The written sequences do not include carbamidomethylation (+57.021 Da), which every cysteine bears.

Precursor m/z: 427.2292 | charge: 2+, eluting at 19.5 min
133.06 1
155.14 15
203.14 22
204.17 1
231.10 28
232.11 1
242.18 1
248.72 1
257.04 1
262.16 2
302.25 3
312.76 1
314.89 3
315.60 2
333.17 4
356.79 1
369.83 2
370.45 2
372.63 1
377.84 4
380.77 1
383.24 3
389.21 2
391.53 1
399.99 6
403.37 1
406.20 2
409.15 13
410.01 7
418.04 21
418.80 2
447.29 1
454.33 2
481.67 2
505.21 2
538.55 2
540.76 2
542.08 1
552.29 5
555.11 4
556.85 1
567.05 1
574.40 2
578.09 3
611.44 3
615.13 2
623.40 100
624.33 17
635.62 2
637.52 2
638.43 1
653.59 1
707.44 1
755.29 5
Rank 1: VMAYIEK, secure
PTMs: none
Precursor mass error: +2.7 ppm
Intensity explained: 63%
Neutral mass: 852.444 Da
Order taken from the database: Y4-K7
What each peak is:
* 623.40 = y5
* 231.10 = b2
* 203.14 = a2
* 418.04 = prec-H2O 2+
* 624.33 = y5 isotope
* 552.29 = y4
* 377.84 = y6 2+
* 302.25 = b3

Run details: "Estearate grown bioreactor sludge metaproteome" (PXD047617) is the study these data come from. Sample details: organism: bioreactor sludge metagenome; material: anaerobic bioreactor sludge; extract: SDS-PAGE gel fraction, trypsin digest; method: nanoLC-MS/MS, LTQ-Orbitrap. The protease used was trypsin. Ions fragmented via CID. Expect fragment mass errors of up to 0.5 m/z.